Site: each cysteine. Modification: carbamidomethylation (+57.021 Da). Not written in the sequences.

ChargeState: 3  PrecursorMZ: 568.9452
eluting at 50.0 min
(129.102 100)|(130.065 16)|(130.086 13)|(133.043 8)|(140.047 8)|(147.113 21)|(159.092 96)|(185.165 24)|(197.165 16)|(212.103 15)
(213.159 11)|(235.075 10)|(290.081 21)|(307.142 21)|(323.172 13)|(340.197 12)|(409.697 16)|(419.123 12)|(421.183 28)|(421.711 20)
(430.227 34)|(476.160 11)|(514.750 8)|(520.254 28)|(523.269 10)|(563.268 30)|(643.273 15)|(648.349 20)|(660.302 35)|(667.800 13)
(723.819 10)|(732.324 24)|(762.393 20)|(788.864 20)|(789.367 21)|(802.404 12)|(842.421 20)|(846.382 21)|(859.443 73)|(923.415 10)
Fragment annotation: y1 +K 147.11 | y2 +C 307.14 | y3 +N 421.18 | y4 +V 520.25 | y5 +K 648.35 | y6 +N 762.39 | y7 +P 859.44 | y7^2 430.23 | y8^2 +W 523.27 | y10^2 +CE 667.80 | y11^2 +E 732.32 | y12^2 +L 788.86 | b5 660.30 | b6 +W 846.38 | y1-H2O 129.10 | y1-NH3 130.09 | y7-NH3 842.42 | y7-NH3^2 421.71 | y8-NH3^2 514.75 | b5-NH3 643.27 | parent-NH3^3 563.27 | int. PN 212.10 | int. EC 290.08 | int. PNK 340.20 | int. ECE 419.12 | int. CEW 476.16 | imm C(cam) 133.04 | imm W 159.09 | y12^2+i 789.37
Proposed sequence: KLECEWPNKVNCK
Match confidence: almost certain
Mods: only the fixed ones
Chemical formula: C73H117N21O22S2
Calculated mass: 1703.8123 Da
Error: +0.8 ppm
Matched intensity: 84%

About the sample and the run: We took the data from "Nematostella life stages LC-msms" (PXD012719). Sample origin: Nematostella vectensis. Enzymatic digestion was performed using trypsin. Run on Q Exactive, fragmented with HCD.